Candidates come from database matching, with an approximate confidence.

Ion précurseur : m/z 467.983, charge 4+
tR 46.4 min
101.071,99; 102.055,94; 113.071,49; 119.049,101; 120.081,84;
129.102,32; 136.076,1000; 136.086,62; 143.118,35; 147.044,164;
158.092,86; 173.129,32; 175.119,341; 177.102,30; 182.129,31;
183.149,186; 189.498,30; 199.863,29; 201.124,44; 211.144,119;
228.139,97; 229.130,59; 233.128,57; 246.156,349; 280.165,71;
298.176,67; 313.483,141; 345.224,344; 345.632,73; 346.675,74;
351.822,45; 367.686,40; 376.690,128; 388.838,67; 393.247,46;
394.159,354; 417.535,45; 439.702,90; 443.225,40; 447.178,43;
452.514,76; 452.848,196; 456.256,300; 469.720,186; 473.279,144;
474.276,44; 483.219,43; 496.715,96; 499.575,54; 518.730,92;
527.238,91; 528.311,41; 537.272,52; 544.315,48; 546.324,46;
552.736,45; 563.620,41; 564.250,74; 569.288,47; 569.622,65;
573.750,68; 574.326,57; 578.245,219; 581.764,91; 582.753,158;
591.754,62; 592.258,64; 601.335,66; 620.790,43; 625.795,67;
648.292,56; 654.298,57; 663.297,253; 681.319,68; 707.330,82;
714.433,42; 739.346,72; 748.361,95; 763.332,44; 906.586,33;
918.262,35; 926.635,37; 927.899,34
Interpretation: YPLSLLEDGELGAQVAR, carrying a potassium ion in place of a proton (+37.956 Da) at an undetermined site - fairly confident, 90%
Matched peaks:
| m/z | ion |
|---|---|
| 101.07 | Q immonium |
| 102.06 | E immonium |
| 136.08 | Y immonium |
| 158.09 | y1-NH3 |
| 173.13 | int(LS-CO) |
| 175.12 | y1 |
| 183.15 | int(PL-CO) |
| 201.12 | int(LS) |
| 211.14 | int(PL) |
| 229.13 | y2-NH3 |
| 233.13 | a2 |
| 246.16 | y2 |
| 280.17 | int(PLS-H2O) |
| 298.18 | int(PLS) |
| 345.22 | y3 |
| 443.23 | b4-H2O |
| 456.26 | y4-NH3 |
| 469.72 | y9 2+ |
| 473.28 | y4 |
| 518.73 | y10-NH3 2+ |
| 527.24 | y10 2+ |
| 544.32 | y5 |
| 546.32 | a5 |
| 574.33 | b5 |
| 582.75 | y11-H2O 2+ |
| 591.75 | y11 2+ |
| 592.26 | y11 2+ iso1 |
| 601.34 | y6 |
| 648.29 | y12 2+ |
| 714.43 | y7 |
| 739.35 | y14-H2O 2+ |
| 748.36 | y14 2+ |

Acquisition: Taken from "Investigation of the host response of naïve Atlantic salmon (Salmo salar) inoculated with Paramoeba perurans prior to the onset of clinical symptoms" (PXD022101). organism=Salmo salar. The sample: material: blood serum. The proteins were cleaved with trypsin. Instrument: Q Exactive; fragmentation: HCD.